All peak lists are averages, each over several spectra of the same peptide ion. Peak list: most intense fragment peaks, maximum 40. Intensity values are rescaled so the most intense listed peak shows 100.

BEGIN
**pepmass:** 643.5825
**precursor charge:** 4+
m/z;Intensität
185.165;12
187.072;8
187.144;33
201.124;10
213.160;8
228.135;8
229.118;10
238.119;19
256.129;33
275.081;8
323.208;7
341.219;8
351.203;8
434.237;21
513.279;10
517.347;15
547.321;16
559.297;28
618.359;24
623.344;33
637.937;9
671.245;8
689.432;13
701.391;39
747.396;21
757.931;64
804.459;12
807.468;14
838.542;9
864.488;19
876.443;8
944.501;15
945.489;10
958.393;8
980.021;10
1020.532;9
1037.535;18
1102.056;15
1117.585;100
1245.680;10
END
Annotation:
y4+	517.35
y6+	689.43
y7+	804.46
y9+	1020.53
y10+	1117.59
y10++	559.30
y11+	1245.68
y11++	623.34
y13++	701.39
y14++	757.93
y15++	807.47
y16++	864.49
y17++	944.50
y18++	980.02
y19++	1037.54
y20++	1102.06
b3+	256.13
b9+	958.39
b3-H2O+	238.12
b4-H2O+	351.20
a3+	228.14
int VL-CO	185.17
int DA	187.07
int VL	213.16
int C[Carbamidomethyl]N	275.08
Best candidate: GPTLEDAC[Carbamidomethyl]NVLGVKPTDDATTIKR, firm, 99%
PTMs: carbamidomethylation on C8
Bonds covered: 15 of 23
Taxon: Escherichia coli
Order taken from the database: G1-T3, G12-V13, T16-D17, A19-T20, T21-R24

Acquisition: This sample is of Escherichia coli origin. Fragmented using HCD.